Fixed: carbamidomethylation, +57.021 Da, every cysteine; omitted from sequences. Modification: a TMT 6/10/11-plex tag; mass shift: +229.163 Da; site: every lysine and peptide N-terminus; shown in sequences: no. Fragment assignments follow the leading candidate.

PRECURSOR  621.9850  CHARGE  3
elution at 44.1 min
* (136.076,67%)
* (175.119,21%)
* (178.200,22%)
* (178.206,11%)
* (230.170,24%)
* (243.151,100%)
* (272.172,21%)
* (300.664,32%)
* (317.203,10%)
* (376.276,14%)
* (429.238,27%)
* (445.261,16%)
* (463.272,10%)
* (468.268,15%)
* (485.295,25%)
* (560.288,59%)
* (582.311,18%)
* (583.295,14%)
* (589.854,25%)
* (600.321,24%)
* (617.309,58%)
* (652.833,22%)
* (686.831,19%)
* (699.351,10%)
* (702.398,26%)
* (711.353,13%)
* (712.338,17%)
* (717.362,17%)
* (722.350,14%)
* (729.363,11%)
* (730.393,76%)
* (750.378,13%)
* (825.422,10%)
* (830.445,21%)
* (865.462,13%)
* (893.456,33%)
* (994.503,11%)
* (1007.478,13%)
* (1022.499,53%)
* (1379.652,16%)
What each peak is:
- y1, 175.119
- y6, 750.378
- y8, 1007.478
- b5²⁺, 429.238
- b9²⁺, 686.831
- b10²⁺, 722.350
- tag ion, 230.170
Best match: RINEDQEEEAVFR [90%]
PTMs: only the fixed ones
Formula: C76[13C]4H127N22[15N]O28
Precursor error: +0.3 ppm
Share of listed intensity explained: 13%
Backbone bonds with an ion: 5 of 12
Neutral mass: 1862.933 Da
Residues the ladder does not order: R1-D5, Q6-E7, V11-F12

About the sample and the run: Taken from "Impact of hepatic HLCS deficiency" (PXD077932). The origin of the sample is Mus musculus. Sample conditions: run type: fraction series; material: liver; genotype: Hlcs floxed; time: 24 h fasted; tmt mix: eGFP-injected control and iCre-injected Hlcs liver knockout; fraction: 6. Digestion of the proteins employed trypsin. MS2 spectra: HCD, acquired on Orbitrap Fusion Lumos.